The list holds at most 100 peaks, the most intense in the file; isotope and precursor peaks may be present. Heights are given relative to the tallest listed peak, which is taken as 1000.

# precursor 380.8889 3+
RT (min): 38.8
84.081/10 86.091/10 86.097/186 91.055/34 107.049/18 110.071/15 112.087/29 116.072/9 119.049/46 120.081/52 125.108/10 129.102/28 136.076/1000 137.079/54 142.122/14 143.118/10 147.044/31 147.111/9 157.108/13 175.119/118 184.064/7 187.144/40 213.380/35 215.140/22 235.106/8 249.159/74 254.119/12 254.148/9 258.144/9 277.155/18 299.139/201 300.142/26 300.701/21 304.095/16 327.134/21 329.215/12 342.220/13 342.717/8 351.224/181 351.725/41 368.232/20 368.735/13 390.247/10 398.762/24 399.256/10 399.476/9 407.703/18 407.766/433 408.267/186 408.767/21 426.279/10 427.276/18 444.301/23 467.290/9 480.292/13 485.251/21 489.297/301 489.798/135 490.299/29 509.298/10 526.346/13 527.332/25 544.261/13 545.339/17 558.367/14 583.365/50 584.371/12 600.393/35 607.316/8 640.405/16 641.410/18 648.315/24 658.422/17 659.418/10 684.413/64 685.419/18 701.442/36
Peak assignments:
* 86.097 = immonium L/I
* 112.087 = immonium R-NH3
* 136.076 = immonium Y
* 137.079 = immonium Y iso1
* 157.108 = y1-H2O
* 175.119 = y1
* 187.144 = int. LT-CO
* 215.140 = int. LT
* 249.159 = int. YL-CO
* 258.144 = int. TGV
* 277.155 = int. YL
* 299.139 = a2
* 300.142 = a2 iso1
* 300.701 = y5++
* 327.134 = b2
* 342.220 = y6-H2O++
* 351.224 = y6++
* 351.725 = y6++ iso1
* 398.762 = y7-H2O++
* 399.256 = y7-NH3++
* 407.766 = y7++
* 408.267 = y7++ iso1
* 408.767 = y7++ iso2
* 426.279 = int. GVLR
* 427.276 = y3-NH3
* 444.301 = y3
* 480.292 = y8-H2O++
* 489.297 = y8++
* 489.798 = y8++ iso1
* 490.299 = y8++ iso2
* 526.346 = y4-NH3
* 583.365 = y5-NH3
* 584.371 = y5-NH3 iso1
* 600.393 = y5
* 684.413 = y6-NH3
* 685.419 = y6-NH3 iso1
* 701.442 = y6
Match: YYLTGVLRR 0.90; alternatively YYLTGVIRR 0.05
Leucine and isoleucine cannot be told apart here.
Formula: C53H85N15O13; Theoretical neutral mass: 1139.6451 Da; Backbone bonds with an ion: 6 of 8; Measured neutral mass: 1139.645 Da; Residues whose order the peaks leave open: G5-V6, L7-R8

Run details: Sampled organism(s): Maribacter sp. MAR_2009_72. Sample details: strain: MAR_2009_72 (DSM 29384); material: cells; medium: HaHa_100V with 0.3 g/L casamino acids; treatment: galactose; dose: 2 g/L; time: harvest at OD600 0.25. Proteolytic enzyme: trypsin. Instrument: Q Exactive HF; fragmentation: HCD.